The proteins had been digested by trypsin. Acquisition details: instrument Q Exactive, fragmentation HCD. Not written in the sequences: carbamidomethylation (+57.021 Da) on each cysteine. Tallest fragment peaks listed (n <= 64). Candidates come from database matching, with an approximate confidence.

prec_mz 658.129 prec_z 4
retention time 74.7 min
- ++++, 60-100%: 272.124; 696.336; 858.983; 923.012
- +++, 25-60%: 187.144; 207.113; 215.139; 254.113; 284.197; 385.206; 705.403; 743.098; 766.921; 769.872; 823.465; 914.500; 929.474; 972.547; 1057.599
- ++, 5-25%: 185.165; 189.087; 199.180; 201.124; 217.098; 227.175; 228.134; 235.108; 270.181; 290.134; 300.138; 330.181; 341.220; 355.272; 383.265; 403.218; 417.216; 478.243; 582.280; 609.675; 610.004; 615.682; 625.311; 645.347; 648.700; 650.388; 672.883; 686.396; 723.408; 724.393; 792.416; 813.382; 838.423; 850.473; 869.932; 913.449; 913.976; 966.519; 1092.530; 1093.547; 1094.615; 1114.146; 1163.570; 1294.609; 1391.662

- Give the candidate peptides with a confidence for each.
  STTLLGLVQALSTHLKKNVFATMR, probability 0.99

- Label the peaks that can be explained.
  478.243 y4+, 625.311 y5+, 838.423 y7+, 966.519 y8+, 1094.615 y9+, 672.883 y11++, 723.408 y12++, 766.921 y13++, 823.465 y14++, 858.983 y15++, 923.012 y16++, 615.682 y16+++, 972.547 y17++, 648.700 y17+++, 1057.599 y19++, 705.403 y19+++, 1114.146 y20++, 743.098 y20+++, 189.087 b2+, 290.134 b3+, 403.218 b4+, 850.473 y15-NH3++, 914.500 y16-NH3++, 272.124 b3-H2O+, 385.206 b4-H2O+, 187.144 internal TL-CO, 199.180 internal LL-CO, 201.124 internal LS, 215.139 internal TL, 227.175 internal LL, 228.134 internal VQ, 270.181 internal GLV, 284.197 internal LLG, 341.220 internal LVQ, 383.265 internal LGLV

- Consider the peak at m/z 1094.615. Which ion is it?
  m/z 1094.615 = y9+; the last 9 residues (KKNVFATMR), charge 1+.

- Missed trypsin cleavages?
  It contains 2, located after K16 and K17.